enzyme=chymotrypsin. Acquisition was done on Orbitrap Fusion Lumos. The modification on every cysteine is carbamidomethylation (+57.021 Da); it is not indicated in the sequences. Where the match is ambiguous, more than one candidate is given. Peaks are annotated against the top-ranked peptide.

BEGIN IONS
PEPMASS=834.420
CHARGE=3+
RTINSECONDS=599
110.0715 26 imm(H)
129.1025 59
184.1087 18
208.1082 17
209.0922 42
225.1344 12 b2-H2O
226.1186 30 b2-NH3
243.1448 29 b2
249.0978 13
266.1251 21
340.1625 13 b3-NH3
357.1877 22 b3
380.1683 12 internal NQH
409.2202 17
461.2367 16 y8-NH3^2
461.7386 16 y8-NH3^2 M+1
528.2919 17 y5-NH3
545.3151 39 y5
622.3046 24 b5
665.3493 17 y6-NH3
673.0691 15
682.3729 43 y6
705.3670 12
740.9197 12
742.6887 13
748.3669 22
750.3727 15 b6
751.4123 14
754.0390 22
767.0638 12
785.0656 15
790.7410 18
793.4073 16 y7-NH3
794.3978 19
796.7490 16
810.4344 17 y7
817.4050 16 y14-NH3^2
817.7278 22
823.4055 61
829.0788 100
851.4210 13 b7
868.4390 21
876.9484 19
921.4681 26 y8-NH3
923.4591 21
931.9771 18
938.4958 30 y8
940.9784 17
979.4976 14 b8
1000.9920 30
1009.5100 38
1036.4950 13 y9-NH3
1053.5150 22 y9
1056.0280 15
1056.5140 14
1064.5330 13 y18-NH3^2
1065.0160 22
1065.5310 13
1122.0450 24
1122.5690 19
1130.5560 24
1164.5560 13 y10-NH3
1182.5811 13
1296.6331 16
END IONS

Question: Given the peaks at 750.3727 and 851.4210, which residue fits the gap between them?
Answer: The separation is 101.0483, consistent with threonine (T) at residue mass 101.0477.

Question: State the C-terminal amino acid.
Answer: The residue is asparagine (N).

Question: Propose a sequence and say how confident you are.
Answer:
1) NKNQHQTKNLNQDQQHGRKAN | fairly confident

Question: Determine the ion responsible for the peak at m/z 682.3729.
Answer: m/z 682.3729 is labelled y6, which refers to the last 6 residues (HGRKAN), charge 1+.

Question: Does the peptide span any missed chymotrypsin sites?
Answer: 1, after L10.

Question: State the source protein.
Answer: Semenogelin-1 (SEMG1, P04279), residues 264 to 284.

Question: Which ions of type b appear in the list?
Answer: b2, b3, b5, b6, b7 and b8.